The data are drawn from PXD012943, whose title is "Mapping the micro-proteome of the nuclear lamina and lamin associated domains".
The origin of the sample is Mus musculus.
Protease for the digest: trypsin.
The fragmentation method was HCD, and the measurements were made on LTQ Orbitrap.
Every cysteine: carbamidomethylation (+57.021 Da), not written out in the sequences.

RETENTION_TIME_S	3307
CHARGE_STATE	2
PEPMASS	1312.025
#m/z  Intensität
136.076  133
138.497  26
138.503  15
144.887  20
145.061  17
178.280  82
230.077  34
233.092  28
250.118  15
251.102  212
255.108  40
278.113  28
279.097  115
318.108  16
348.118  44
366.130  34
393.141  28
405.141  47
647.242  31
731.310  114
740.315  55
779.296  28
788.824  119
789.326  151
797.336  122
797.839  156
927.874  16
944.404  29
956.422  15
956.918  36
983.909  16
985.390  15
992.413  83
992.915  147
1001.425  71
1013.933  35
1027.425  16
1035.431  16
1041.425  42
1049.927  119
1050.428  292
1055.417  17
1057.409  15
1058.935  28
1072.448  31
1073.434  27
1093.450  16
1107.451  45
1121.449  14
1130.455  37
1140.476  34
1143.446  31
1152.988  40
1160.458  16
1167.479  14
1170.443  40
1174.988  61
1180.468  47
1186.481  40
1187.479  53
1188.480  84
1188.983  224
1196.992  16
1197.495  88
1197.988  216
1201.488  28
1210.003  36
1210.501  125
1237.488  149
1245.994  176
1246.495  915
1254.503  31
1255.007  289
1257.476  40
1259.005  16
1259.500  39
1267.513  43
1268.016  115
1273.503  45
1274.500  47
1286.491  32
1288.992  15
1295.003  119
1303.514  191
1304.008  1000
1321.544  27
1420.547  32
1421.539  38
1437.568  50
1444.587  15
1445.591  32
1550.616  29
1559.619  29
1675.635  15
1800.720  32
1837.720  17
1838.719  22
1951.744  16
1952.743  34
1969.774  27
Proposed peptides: {"DYSGSQGGYDRYSGGNYRDNYDN": "99%"}
Modified residues: none
Calculated monoisotopic mass: 2622.0280 Da
Matched intensity: 42%
Bond coverage: 13 of 22
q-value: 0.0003
Protein's organism: Mus musculus
Peak labels: 1050.428: b19(2+) 13C, 1188.983: b21(2+) 13C, 251.102: a2, 1303.514: precursor-NH3(2+), 1245.994: b22(2+), 797.839: y13(2+) 13C, 789.326: y13-NH3(2+) 13C, 1237.488: b22-NH3(2+), 992.915: b18(2+) 13C, 136.076: Imm-Y, 797.336: y13(2+), 788.824: y13-NH3(2+), 1049.927: b19(2+), 279.097: b2, 1188.480: b21(2+), 992.413: b18(2+), 1187.479: y10, 1437.568: y12, 405.141: b4-H2O, 1274.500: y11, 348.118: b3-H2O, 1041.425: b19-NH3(2+), 1186.481: b11, 1257.476: y11-NH3, 1170.443: y10-NH3, 1421.539: y12-NH3 13C, 1130.455: y9, 366.130: b3, 230.077: y2-H2O, 1420.547: y12-NH3, 1254.503: y22(2+), 1550.616: b15, 393.141: y3-H2O, 278.113: int. GGY, 779.296: y6-NH3, 1073.434: y8, 1055.417: y8-H2O, 927.874: y15-NH3(2+), 983.909: b18-NH3(2+)